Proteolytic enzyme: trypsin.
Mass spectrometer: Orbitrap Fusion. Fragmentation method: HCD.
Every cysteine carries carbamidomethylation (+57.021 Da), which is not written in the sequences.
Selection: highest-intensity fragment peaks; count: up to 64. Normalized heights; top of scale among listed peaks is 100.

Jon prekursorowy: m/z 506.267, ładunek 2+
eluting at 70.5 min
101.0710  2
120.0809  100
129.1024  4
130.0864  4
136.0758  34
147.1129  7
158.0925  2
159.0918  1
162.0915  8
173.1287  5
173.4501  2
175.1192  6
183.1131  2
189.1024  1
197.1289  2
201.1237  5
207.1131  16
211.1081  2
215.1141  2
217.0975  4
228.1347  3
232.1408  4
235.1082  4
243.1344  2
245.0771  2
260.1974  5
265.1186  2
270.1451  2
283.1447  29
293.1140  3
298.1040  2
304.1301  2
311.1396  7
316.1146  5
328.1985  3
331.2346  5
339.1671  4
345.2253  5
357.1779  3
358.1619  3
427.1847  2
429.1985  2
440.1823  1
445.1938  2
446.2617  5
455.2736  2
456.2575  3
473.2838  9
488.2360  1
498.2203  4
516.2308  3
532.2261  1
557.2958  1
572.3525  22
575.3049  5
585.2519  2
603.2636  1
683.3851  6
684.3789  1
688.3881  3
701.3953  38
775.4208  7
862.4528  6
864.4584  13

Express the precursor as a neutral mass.
Computed: 1010.519 Da. Method: (m/z − 1.00728) × 2.

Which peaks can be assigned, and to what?
175.1192 is y1 +R | 232.1408 is y2 +G | 345.2253 is y3 +L | 473.2838 is y4 +Q | 572.3525 is y5 +V | 701.3953 is y6 +E | 864.4584 is y7 +Y | 311.1396 is b2 +FY | 440.1823 is b3 +E | 158.0925 is y1-NH3 | 215.1141 is y2-NH3 | 328.1985 is y3-NH3 | 455.2736 is y4-H2O | 456.2575 is y4-NH3 | 683.3851 is y6-H2O | 283.1447 is a2 | 228.1347 is internal VQ | 265.1186 is internal YE-CO | 293.1140 is internal YE | 339.1671 is internal EVQ-H2O | 357.1779 is internal EVQ | 101.0710 is imm Q | 120.0809 is imm F | 136.0758 is imm Y

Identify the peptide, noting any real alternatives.
FYEVQLGR
Reliability: secure
Another precursor seems to contribute: FSSLEDAIK, charge 2, m/z 505.26; its peaks: 147.1129 is y1 | 235.1082 is b2 | 260.1974 is y2 | 331.2346 is y3 | 446.2617 is y4 | 575.3049 is y5 | 688.3881 is y6 | 775.4208 is y7 | 862.4528 is y8